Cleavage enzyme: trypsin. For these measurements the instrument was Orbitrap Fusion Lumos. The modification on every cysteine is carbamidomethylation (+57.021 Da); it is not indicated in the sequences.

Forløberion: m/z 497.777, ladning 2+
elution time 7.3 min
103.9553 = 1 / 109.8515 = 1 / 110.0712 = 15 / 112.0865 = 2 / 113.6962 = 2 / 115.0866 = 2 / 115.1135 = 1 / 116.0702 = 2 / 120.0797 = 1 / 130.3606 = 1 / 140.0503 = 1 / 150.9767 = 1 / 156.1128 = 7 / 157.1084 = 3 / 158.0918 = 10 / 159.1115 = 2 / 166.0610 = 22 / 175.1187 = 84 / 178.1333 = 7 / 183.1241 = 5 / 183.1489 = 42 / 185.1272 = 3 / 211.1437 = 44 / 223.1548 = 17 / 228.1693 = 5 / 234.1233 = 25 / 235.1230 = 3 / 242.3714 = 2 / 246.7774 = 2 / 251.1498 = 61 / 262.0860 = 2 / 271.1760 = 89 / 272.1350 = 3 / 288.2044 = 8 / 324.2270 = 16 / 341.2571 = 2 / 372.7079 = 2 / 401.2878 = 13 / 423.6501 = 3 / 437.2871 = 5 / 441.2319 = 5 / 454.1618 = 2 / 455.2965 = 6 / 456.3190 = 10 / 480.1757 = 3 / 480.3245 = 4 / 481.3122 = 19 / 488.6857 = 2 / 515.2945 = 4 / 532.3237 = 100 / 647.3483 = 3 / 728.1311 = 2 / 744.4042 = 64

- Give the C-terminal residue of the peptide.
  Arginine, written R.

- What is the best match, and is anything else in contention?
  LHPDPFLR
Probability correct: 99%
Next best: -

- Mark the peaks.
  y1 +R 175.1187; y2 +L 288.2044; y4 +PF 532.3237; y5 +D 647.3483; y6 +P 744.4042; y6(2+) 372.7079; y7(2+) +H 441.2319; b2 +LH 251.1498; y1-H2O 157.1084; y1-NH3 158.0918; y2-NH3 271.1760; y4-NH3 515.2945; a2 223.1548; imm(H) 110.0712; imm(R-NH3) 112.0865; imm(F) 120.0797

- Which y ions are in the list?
  y1, y2, y4, y5, y6 and y7.

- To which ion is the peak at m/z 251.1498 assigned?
  That's b2 at m/z 251.1498, in other words the first 2 residues (LH), charge 1+.

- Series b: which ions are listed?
  b2.

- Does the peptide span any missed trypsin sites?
  No site was missed.